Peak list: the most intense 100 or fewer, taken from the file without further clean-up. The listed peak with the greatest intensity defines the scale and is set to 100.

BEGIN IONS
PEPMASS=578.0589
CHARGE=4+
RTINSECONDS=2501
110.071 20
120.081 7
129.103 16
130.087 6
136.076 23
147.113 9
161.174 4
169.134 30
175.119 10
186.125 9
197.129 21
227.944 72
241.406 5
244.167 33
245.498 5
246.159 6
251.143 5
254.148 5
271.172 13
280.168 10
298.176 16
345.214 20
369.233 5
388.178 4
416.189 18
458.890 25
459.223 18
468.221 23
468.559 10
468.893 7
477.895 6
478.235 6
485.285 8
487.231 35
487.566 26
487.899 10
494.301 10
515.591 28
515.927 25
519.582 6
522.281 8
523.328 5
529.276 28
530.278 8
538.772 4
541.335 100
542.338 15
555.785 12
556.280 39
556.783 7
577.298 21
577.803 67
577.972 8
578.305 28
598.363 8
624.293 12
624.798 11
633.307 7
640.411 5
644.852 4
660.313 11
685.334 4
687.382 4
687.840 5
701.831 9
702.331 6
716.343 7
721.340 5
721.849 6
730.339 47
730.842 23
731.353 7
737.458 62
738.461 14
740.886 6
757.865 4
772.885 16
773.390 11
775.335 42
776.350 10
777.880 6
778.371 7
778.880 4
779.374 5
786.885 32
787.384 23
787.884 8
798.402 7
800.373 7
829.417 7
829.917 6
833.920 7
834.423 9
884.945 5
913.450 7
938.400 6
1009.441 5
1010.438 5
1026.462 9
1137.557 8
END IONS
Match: GRSDLMDYAKQHGIPVPVTPK
Confidence: confident, 99%
Also possible: n/a
Theoretical neutral mass: 2308.1998 Da
Mass error: +2.9 ppm
Explained intensity: 60%
Cleavages seen: 16 of 20
Measured neutral mass: 2308.206 Da
Order not fixed by the main ion series: G1-D4, P17-V18
Explained peaks:
- immonium H, 110.071
- y1-H2O, 129.103
- y1-NH3, 130.087
- immonium Y, 136.076
- y1, 147.113
- int PV-CO, 169.134
- int PV, 197.129
- y2, 244.167
- y5++, 271.172
- int PVT-H2O, 280.168
- int PVT, 298.176
- y3, 345.214
- y7++, 369.233
- b7++, 388.178
- b4, 416.189
- b12+++, 468.221
- b12+++ iso1, 468.559
- b12+++ iso2, 468.893
- b13+++, 487.231
- b13+++ iso1, 487.566
- b13+++ iso2, 487.899
- int PVPVT, 494.301
- y5-H2O, 523.328
- b5, 529.276
- b5 iso1, 530.278
- y5, 541.335
- y5 iso1, 542.338
- b11-H2O++, 624.293
- b11-H2O++ iso1, 624.798
- b11++, 633.307
- y6, 640.411
- b6, 660.313
- b12++, 701.831
- b12++ iso1, 702.331
- b13-H2O++, 721.340
- b13++, 730.339
- b13++ iso1, 730.842
- y7, 737.458
- y7 iso1, 738.461
- b7, 775.335
- b14-H2O++, 777.880
- b14-NH3++, 778.371
- b14-NH3++ iso1, 778.880
- b14-NH3++ iso2, 779.374
- b14++, 786.885
- b14++ iso1, 787.384
- b14++ iso2, 787.884
- b16++, 884.945
- b8, 938.400
- b9, 1009.441
- b9 iso1, 1010.438
- b10, 1137.557

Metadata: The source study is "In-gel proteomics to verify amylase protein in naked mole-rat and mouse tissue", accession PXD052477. The study's record names Mus musculus and Heterocephalus glaber. Sample conditions: extract: in-gel tryptic digest. Digestion: trypsin. Fragmentation: HCD; instrument: Orbitrap Exploris 480.